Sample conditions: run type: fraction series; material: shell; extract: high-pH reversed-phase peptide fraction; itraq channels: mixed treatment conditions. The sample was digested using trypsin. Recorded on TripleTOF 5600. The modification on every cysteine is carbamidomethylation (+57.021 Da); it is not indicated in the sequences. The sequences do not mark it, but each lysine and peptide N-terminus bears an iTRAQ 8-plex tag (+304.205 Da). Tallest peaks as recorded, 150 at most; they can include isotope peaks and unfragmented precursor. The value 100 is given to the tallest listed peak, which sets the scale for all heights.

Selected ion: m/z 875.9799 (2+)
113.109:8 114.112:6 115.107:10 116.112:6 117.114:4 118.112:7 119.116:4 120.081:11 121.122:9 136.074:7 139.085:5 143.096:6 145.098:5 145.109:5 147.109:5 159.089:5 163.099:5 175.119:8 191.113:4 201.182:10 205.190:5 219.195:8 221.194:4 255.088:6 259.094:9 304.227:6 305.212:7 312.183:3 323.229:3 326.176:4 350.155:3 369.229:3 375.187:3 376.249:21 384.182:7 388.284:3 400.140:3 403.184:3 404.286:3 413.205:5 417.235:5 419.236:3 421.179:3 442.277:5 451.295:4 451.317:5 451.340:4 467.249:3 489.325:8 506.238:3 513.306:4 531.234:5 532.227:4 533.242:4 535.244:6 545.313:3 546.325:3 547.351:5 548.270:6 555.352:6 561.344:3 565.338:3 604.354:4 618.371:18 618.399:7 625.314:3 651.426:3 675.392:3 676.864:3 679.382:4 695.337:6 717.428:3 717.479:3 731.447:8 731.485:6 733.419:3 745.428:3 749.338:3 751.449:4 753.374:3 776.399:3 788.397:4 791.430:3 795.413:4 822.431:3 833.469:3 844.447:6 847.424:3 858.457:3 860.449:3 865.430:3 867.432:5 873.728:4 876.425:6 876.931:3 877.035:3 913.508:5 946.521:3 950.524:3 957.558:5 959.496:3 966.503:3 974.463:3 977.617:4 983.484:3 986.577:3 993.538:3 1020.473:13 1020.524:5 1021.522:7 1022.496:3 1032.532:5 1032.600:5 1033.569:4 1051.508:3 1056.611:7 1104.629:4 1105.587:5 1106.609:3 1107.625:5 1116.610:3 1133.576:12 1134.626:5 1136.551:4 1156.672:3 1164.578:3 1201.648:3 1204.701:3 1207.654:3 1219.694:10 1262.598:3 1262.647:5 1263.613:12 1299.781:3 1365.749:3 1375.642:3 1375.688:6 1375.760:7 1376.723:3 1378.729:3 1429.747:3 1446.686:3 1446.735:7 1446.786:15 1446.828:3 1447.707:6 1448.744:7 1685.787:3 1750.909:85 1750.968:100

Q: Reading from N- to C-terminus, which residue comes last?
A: R (arginine).

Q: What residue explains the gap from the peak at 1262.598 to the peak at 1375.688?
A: Observed difference: 113.090. Matching residue: leucine or isoleucine (L/I). Residue mass: 113.084.

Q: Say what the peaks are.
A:
175.119 → y1
548.270 → y5
695.337 → y6
1020.473 → y9
1133.576 → y10
1262.598 → y11
1375.688 → y12
376.249 → b1
489.325 → b2
618.371 → b3
731.447 → b4
957.558 → b6
1056.611 → b7
531.234 → y5-NH3
305.212 → cleaved tag
113.109 → reporter
114.112 → reporter
115.107 → reporter
116.112 → reporter
117.114 → reporter
118.112 → reporter
119.116 → reporter
121.122 → reporter

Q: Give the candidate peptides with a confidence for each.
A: ALELPEVFMGANR [firm, 99%]

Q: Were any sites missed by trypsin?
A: Zero missed sites.

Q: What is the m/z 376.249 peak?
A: m/z 376.249, ion b1, the first residue (A), charge 1+.

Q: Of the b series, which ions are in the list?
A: b1, b2, b3, b4, b6 and b7.

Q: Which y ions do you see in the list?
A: y1, y5, y6, y9, y10, y11 and y12.